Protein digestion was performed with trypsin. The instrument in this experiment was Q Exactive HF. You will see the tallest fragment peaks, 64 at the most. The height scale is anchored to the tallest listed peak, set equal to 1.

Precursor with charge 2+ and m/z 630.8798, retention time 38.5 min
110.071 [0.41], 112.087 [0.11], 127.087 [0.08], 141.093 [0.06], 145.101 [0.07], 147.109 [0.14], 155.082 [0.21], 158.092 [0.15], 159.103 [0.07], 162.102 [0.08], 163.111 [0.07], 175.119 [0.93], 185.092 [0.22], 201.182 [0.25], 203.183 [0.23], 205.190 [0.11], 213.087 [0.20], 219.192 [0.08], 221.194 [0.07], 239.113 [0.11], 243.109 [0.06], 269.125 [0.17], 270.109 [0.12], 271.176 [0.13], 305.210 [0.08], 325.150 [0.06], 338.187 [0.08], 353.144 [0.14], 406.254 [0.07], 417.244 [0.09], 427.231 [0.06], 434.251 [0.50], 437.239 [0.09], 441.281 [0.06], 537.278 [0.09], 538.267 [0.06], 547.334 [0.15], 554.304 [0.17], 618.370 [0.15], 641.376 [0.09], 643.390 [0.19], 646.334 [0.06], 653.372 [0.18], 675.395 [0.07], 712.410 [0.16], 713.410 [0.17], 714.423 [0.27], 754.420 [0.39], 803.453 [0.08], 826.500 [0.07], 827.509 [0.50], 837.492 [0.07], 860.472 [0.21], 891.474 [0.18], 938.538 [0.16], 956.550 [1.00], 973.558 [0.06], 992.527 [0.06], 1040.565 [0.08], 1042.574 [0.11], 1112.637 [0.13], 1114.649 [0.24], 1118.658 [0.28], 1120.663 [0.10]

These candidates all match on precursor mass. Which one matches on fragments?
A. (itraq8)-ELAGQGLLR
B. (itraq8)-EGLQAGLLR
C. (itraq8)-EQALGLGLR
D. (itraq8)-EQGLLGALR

(itraq8)-ELAGQGLLR, option A. Per candidate, the matched b and y ions number 11 for A, 6 for B, 5 for C and 4 for D.

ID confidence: confident, 99%
Ion assignments: 175.119 = y1, 643.390 = y6, 714.423 = y7, 827.509 = y8, 434.251 = b1, 547.334 = b2, 618.370 = b3, 675.395 = b4, 803.453 = b5, 860.472 = b6, 973.558 = b7, 158.092 = y1-NH3, 271.176 = y2-NH3, 441.281 = y4-NH3, 956.550 = b7-NH3, 406.254 = a1, 243.109 = internal GQG, 112.087 = R-NH3 immonium, 305.210 = cleaved tag